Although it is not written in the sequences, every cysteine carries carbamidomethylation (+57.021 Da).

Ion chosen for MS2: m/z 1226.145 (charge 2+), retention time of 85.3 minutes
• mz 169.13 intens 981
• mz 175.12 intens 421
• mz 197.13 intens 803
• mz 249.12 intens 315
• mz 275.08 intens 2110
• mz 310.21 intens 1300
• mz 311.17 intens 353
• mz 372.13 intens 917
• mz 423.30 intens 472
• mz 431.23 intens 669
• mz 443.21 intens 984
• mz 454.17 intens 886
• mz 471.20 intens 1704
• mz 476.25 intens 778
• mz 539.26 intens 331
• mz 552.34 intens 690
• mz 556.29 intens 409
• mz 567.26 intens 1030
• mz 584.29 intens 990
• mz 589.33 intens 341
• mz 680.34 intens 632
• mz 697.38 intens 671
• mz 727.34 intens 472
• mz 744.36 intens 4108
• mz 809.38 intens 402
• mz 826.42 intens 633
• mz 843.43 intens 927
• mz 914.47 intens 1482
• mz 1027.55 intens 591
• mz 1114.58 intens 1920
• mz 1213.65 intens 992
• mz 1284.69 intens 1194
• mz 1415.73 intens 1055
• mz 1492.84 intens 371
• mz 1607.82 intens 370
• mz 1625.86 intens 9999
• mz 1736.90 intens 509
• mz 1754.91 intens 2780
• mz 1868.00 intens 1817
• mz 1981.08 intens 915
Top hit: unassigned
Precursor neutral mass: 2450.275 Da

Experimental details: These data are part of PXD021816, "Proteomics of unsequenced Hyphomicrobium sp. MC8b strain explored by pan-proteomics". The sample comes from Hyphomicrobium sp. MC8b. Sample conditions: strain: MC8b; material: cells; medium: mineral minimal medium; time: exponential phase; genome: PRJEB40967. The proteins were cleaved with trypsin. Spectra from Q Exactive HF.